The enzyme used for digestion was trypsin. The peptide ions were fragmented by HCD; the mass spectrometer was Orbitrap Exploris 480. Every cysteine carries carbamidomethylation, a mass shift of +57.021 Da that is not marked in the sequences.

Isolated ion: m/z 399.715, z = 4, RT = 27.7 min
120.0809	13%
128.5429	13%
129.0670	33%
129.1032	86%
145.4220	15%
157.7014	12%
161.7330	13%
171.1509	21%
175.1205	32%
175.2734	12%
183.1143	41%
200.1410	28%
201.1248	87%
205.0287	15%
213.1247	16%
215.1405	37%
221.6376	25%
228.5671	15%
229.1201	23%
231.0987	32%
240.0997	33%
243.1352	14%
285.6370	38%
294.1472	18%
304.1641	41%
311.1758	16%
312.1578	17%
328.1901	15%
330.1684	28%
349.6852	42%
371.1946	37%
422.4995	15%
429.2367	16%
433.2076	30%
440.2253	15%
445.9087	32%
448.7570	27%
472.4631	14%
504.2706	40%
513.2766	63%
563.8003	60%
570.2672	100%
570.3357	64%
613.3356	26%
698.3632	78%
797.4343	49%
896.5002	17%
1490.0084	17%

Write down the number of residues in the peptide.
The peptide is 13 residues long.

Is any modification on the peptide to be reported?
No, nothing to report.

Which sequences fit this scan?
1. IEQVTEVVKHEER (very strong, 99%)

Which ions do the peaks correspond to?
175.1205: y(1) | 183.1143: internal-VT-18 | 201.1248: internal-VT | 215.1405: a(2) | 229.1201: internal-EV | 231.0987: internal-TE | 243.1352: b(2) | 285.6370: y(4)(2+) | 304.1641: y(2) | 312.1578: internal-VTE-18 | 328.1901: internal-EVV | 330.1684: internal-VTE | 349.6852: y(5)(2+) | 371.1946: b(3) | 429.2367: internal-VTEV | 433.2076: y(3) | 448.7570: y(7)(2+) | 504.2706: y(8)-18(2+) | 513.2766: y(8)(2+) | 563.8003: y(9)(2+) | 570.2672: y(4) | 613.3356: y(10)(2+) | 698.3632: y(5) | 797.4343: y(6) | 896.5002: y(7)